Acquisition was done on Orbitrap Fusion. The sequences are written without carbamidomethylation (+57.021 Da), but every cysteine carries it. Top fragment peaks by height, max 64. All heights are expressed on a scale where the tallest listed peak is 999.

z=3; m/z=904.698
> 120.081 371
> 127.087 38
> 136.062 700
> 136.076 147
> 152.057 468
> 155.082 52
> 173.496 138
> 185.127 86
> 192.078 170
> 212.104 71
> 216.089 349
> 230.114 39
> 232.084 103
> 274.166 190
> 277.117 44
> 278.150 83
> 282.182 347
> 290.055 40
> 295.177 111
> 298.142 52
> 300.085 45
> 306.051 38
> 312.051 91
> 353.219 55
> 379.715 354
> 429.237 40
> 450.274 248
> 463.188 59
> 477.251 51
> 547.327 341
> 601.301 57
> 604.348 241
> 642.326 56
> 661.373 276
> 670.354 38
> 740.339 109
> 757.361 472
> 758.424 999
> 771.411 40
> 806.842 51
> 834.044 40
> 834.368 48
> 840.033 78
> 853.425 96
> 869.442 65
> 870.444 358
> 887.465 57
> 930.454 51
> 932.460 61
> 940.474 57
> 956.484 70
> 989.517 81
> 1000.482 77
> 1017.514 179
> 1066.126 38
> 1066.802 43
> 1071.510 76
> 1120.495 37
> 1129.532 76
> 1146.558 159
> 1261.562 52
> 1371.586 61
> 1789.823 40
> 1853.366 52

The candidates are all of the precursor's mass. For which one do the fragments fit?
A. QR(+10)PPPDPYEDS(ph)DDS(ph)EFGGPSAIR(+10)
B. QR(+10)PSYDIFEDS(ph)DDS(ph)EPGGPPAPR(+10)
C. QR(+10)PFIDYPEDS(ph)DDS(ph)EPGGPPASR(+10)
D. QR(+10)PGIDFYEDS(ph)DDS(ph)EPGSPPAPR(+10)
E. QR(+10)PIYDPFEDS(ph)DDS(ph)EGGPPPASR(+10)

B, that is, QR(+10)PSYDIFEDS(ph)DDS(ph)EPGGPPAPR(+10). How many b and y ions match? 2 for A, 18 for B, 3 for C, 7 for D and 2 for E.

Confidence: very high
Ion assignments:
y1: 185.127
y2: 282.182
y3: 353.219
y4: 450.274
y5: 547.327
y5^2+: 274.166
y6: 604.348
y7: 661.373
y8: 758.424
y8^2+: 379.715
y9: 887.465
b2: 295.177
b5: 642.326
b6: 757.361
b7: 870.444
b8: 1017.514
b9: 1146.558
b10: 1261.562
y10-H3PO4: 956.484
y11-H3PO4: 1071.510
b2-NH3: 278.150
b6-NH3: 740.339
b7-NH3: 853.425
b8-NH3: 1000.482
b9-NH3: 1129.532
a8: 989.517
internal PG-CO: 127.087
internal PG: 155.082
internal PGG: 212.104
internal FE: 277.117
internal PSYD: 463.188
internal PGGPPA: 477.251
imm. F: 120.081
imm. Y: 136.076